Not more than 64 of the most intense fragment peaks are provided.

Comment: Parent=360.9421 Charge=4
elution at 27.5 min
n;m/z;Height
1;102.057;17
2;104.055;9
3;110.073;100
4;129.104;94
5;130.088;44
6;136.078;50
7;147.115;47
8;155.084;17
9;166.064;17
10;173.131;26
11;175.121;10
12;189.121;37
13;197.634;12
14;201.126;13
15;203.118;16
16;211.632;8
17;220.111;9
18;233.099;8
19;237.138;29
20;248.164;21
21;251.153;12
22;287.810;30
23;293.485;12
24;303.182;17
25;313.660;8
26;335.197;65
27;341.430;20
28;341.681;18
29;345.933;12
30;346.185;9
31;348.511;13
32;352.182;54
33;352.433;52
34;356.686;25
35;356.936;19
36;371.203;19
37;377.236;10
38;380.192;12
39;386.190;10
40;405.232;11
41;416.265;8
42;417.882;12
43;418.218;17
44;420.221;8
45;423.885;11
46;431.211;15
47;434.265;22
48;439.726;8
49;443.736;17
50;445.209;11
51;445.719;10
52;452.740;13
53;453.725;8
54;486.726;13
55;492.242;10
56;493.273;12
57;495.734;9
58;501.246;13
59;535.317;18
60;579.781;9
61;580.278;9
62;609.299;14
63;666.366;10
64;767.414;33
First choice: (+43.01)-KLHEMSHTVSTK 85%
Calculated monoisotopic mass: 1439.7191 Da | Precursor mass error: +14.0 ppm | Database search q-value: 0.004 | Stretches of unproven order: E4-H7
Labelled peaks:
| m/z | ion |
|---|---|
| 147.115 | y(1) |
| 248.164 | y(2) |
| 335.197 | y(3) |
| 434.265 | y(4) |
| 535.317 | y(5) |
| 386.190 | y(10)+++ |
| 423.885 | y(11)+++ |
| 211.632 | b(3)++ |
| 453.725 | b(7)++ |
| 129.104 | y(1)-H2O |
| 130.088 | y(1)-NH3 |
| 371.203 | y(7)-H2O++ |
| 501.246 | y(9)-H2O++ |
| 405.232 | b(3)-NH3 |
| 203.118 | b(3)-NH3++ |
| 445.209 | b(7)-NH3++ |
| 495.734 | b(8)-NH3++ |
| 356.686 | precursor-NH3++++ |
| 102.057 | immonium E |
| 104.055 | immonium M |
| 110.073 | immonium H |
| 356.936 | precursor-NH3++++ isotope |

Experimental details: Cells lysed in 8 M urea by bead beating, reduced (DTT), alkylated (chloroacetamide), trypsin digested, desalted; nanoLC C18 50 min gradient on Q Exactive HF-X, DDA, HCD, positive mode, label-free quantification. The sample: material: bacterial cells; medium: meat simulation medium; time: exponential growth phase. The protease here was trypsin. Acquired on Q Exactive HF-X with HCD.